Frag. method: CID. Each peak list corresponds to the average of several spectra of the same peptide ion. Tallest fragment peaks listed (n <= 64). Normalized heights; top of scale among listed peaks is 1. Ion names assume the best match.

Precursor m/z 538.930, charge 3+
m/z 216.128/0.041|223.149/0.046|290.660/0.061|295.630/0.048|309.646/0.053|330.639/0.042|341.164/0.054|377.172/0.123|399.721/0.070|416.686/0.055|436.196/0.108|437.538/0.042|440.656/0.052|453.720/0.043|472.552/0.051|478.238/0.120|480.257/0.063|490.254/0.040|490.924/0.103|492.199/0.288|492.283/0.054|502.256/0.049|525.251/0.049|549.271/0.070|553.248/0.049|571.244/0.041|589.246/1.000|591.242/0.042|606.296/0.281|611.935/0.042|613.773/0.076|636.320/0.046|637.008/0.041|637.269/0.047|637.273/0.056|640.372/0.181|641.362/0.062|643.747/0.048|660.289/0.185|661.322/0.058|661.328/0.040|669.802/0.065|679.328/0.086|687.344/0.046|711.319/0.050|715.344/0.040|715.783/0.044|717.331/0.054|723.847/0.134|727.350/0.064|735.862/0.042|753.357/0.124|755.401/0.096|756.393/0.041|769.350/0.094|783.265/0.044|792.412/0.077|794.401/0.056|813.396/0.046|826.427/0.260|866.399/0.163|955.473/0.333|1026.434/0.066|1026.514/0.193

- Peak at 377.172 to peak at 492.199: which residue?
  gap=115.027; residue=aspartate (D); residue mass=115.027

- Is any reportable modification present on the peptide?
  None.

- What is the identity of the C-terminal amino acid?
  It is arginine (R).

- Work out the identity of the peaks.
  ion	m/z
y(3) +SDR	377.172
y(4) +D	492.199
y(5) +P	589.246
y(6) +A	660.289
y(6)++	330.639
y(12)++	669.802
b(5)	640.372
b(6) +D	755.401
b(7) +A	826.427
b(8) +E	955.473
b(8)++	478.238
b(9) +A	1026.514
y(5)-H2O	571.244
y(13)-H2O++	717.331
b(6) iso1	756.393

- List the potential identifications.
  YILHLDAEAPDSDR [99%]

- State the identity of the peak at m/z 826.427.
  The identity of the m/z 826.427 peak is b(7): the first 7 residues (YILHLDA), charge 1+.

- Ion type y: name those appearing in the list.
  y3, y4, y5, y6 and y12.

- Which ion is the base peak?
  The signal at m/z 589.246 is annotated y(5): the last 5 residues (PDSDR), charge 1+.

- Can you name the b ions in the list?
  b5, b6, b7, b8 and b9.